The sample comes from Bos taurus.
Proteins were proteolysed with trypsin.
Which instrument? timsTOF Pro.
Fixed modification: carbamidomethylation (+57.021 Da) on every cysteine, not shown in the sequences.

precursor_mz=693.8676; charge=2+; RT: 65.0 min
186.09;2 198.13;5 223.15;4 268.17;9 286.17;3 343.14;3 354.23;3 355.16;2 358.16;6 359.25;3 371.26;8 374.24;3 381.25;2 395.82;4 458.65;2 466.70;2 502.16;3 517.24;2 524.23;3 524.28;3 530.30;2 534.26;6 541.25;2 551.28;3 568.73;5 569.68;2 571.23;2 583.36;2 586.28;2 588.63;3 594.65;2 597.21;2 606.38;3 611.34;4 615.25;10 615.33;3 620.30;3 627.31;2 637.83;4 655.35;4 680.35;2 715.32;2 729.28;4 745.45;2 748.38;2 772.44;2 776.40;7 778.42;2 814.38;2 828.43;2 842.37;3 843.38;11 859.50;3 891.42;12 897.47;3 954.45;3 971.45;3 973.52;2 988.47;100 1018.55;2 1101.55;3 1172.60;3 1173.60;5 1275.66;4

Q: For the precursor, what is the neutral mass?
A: With 1.00728 as the proton mass, (m/z − 1.00728) × 2 = 1385.721 Da.

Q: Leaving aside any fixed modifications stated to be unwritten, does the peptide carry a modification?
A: Nope.

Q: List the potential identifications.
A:
1. LTALPDELCNLK 99%

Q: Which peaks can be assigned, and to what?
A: y3 374.24, y4 534.26, y6 776.40, y7 891.42, y8 988.47, y9 1101.55, y9++ 551.28, y10 1172.60, b3 286.17, b6 611.34, y4-NH3 517.24, y8-NH3 971.45, b3-H2O 268.17, b4-H2O 381.25, internal DEL 358.16, internal PDELC 615.25, internal PDELCN 729.28

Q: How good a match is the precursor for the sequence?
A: Using the theoretical m/z of 693.8685, one obtains an error of -1.3 ppm.

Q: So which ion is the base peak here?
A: It is y8 at m/z 988.47: the last 8 residues (PDELCNLK), charge 1+.

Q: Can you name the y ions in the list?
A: y3, y4, y6, y7, y8, y9 and y10.